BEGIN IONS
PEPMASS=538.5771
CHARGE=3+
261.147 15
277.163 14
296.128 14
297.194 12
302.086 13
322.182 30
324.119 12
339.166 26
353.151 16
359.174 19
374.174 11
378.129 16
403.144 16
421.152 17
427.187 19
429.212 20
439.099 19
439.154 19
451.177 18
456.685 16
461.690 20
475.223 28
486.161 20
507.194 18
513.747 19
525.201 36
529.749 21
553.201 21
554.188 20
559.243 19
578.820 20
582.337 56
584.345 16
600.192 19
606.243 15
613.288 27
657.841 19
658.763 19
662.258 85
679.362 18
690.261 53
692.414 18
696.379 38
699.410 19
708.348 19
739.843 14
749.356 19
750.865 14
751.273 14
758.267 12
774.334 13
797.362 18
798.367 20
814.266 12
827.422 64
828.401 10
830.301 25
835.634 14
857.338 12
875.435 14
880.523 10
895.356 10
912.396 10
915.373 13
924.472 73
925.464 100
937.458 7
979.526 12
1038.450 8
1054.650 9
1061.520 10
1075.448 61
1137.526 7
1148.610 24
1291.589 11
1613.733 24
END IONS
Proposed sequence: HGEDNHPMNLFFR, probability 99%
Formula: C71H100N22O20S
Theoretical neutral mass: 1612.7205 Da
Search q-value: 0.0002
From protein: Patched domain-containing protein 3 (Ptchd3, Q0EEE2)
Species: Mus musculus
Neutral mass: 1612.709 Da
Order taken from the database: H1-D4, L10-F11, F12-R13
Fragment ions: 322.182 = y(2); 582.337 = y(4); 696.379 = y(5); 827.422 = y(6); 924.472 = y(7); 1061.520 = y(8); 439.154 = b(4); 553.201 = b(5); 690.261 = b(6); 679.362 = y(5)-NH3; 421.152 = b(4)-H2O; 525.201 = a(5); 662.258 = a(6); 359.174 = internal-MNL

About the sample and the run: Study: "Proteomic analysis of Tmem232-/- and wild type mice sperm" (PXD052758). The specimen is from Mus musculus. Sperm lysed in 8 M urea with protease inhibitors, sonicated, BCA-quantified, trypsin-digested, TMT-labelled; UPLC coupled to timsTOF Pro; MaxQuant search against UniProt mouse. Recorded for this sample: material: sperm from caudal epididymis; time: 8 weeks old; multiplexed genotypes: Tmem232 knockout and wild type. Enzymatic digestion was performed using trypsin. Measured on timsTOF Pro. These are deconvoluted peaks, so an ion of higher charge, the precursor included, can appear at its 1+ m/z.